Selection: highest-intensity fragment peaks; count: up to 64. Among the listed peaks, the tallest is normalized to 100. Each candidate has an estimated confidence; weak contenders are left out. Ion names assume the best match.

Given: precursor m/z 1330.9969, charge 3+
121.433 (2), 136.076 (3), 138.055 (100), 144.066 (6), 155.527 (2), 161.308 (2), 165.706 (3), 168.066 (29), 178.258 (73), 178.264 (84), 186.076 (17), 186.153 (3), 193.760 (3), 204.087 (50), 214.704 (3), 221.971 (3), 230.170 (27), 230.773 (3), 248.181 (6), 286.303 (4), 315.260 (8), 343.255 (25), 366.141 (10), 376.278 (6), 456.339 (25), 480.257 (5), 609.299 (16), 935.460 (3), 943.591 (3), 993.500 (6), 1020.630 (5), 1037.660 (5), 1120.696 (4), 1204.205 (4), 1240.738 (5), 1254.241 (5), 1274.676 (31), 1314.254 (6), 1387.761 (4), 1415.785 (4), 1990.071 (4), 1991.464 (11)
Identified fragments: 480.257 y4, 609.299 y5, 993.500 y9, 1274.676 y12, 1387.761 y13, 343.255 b1, 456.339 b2, 1037.660 b8, 1020.630 b8-NH3, 315.260 a1, 138.055 oxonium HexNAc fragment, 144.066 oxonium HexNAc fragment, 168.066 oxonium HexNAc-2H2O, 186.076 oxonium HexNAc-H2O, 204.087 oxonium HexNAc, 366.141 oxonium HexHexNAc, 1314.254 Y1++, 1415.785 Y2++, 230.170 intact tag
Suggested sequence: [TMT6plex]-ILPNGSLLLPAIGIVDEGTFR carrying about 1566 Da of N-glycan of unsettled composition, taking the precursor as the M+1 isotope peak (confidence 90%)
Observed mass: 3989.969 Da

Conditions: Sample: Cricetulus griseus. The sample: tmt channels: CHO-K1-IgG cells, CHL-YN-IgG cells, lung tissue (triplicates); fraction: 24. Proteins were digested with trypsin. Acquired on Orbitrap Fusion Lumos with HCD.